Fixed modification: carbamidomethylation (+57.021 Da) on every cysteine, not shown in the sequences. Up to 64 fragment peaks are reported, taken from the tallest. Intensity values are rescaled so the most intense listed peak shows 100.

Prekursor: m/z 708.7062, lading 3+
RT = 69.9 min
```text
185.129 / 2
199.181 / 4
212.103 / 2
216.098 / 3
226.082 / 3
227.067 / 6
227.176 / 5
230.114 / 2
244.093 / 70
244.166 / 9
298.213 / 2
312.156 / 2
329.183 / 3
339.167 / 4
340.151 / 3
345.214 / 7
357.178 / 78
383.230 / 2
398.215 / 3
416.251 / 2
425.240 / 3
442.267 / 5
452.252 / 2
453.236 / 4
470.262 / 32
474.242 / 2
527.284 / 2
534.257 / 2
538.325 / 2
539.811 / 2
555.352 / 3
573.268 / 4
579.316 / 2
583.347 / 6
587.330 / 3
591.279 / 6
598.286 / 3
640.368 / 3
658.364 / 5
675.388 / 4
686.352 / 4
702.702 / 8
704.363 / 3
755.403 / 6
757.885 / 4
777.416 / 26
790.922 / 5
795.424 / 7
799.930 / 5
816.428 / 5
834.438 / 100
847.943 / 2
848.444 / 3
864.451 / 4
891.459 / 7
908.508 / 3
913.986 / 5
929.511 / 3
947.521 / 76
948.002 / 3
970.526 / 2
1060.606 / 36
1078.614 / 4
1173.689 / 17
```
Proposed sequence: QTISNACGTIGLIHAIANNR - 90%
Modifications: only the fixed ones
Intensity explained: 11%
Bond coverage: 12 of 19
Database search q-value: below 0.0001
Order not fixed by the main ion series: Q1-T2, G8-I10, G11-L12, A17-R20
Ion assignments:
474.242 y4+
587.330 y5+
658.364 y6+
795.424 y7+
398.215 y7++
908.508 y8+
1078.614 y10+
539.811 y10++
675.388 y13++
755.403 y14++
790.922 y15++
847.943 y16++
891.459 y17++
948.002 y18++
230.114 b2+
212.103 b2-H2O+
598.286 b6-NH3+
702.702 parent-H2O+++
848.444 y16++ isotope
Apparently also in the isolation window: DQLLLGPTYATPK (2+, m/z 708.89): b2+ 244.093, y2+ 244.166, y3+ 345.214, b3+ 357.178, y4+ 416.251, b4+ 470.262, y5+ 579.316, b5+ 583.347, b6+ 640.368, y7+ 777.416, y8+ 834.438, y9+ 947.521, y10+ 1060.606, y11+ 1173.689

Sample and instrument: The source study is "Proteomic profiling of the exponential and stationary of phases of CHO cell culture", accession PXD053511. Sample: Cricetulus griseus. A non-antibody-producing CHO-K1GS cell line was grown in shake flasks to compare the proteome of exponential and stationary growth phases. Cells were harvested at 96 h (exponential, n = 4 flasks) and at 168 h (stationary, n = 4 flasks) after seeding. Experimental condition: strain: CHO-K1GS (non-antibody producing); material: cell pellet; medium: CD FortiCHO with 4 mM L-glutamine; treatment: cycloheximide before harvest; dose: 100 µg/ml for 5 min; time: 96 h (exponential phase). The proteins underwent trypsin digestion. The instrument in this experiment was Orbitrap Eclipse; ions were fragmented by HCD.